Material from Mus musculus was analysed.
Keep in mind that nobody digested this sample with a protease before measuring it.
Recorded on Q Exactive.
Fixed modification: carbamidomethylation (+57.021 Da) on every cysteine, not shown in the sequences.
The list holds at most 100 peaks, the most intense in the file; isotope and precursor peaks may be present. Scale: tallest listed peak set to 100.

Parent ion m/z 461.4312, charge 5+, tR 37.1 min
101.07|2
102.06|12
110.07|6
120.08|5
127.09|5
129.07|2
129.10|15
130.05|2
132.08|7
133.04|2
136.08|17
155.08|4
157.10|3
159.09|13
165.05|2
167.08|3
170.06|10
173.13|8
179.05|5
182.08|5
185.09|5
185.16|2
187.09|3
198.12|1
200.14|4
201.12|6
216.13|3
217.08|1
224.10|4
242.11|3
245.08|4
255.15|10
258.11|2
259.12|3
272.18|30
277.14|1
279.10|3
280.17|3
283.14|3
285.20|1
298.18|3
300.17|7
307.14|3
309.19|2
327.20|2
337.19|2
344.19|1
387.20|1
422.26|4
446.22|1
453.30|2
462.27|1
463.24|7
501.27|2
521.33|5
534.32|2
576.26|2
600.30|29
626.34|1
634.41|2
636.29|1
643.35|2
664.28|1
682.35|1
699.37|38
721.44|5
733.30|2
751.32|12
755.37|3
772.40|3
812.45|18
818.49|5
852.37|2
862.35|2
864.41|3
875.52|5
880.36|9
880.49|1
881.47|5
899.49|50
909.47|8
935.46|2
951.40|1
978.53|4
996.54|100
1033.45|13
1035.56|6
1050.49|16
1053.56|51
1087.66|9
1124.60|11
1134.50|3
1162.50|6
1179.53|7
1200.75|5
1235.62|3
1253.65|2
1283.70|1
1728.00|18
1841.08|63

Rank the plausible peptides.
WISKQEYDEAGPSIVHRKC - confident, 99%

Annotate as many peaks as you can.
102.06,immonium E
110.07,immonium H
127.09,internal GP-28
129.07,internal AG
133.04,immonium C(cam)
136.08,immonium Y
155.08,internal GP
157.10,internal PS-28
159.09,immonium W
167.08,internal PS-18
173.13,internal IS-28
179.05,y1
185.09,internal PS
198.12,internal SK-18
201.12,internal IS
216.13,internal SK
217.08,internal DE-28
224.10,internal GPS-18
242.11,internal GPS
245.08,internal DE
258.11,internal QE
272.18,a2
279.10,internal YD
280.17,internal PSI-18
285.20,internal RK
298.18,internal PSI
300.17,b2
307.14,y2
344.19,internal SKQ
387.20,b3
422.26,internal HRK
446.22,y3-17
463.24,y3
521.33,internal VHRK
600.30,y4
643.35,b5
682.35,y5-17
699.37,y5
755.37,b6-17
772.40,b6
812.45,y6
881.47,y7-18
899.49,y7
935.46,b7
978.53,y8-18
996.54,y8
1033.45,b8-17
1050.49,b8
1053.56,y9
1124.60,y10
1162.50,b9-17
1179.53,b9
1235.62,y11-18

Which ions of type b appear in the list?
b2, b3, b5, b6, b7, b8 and b9.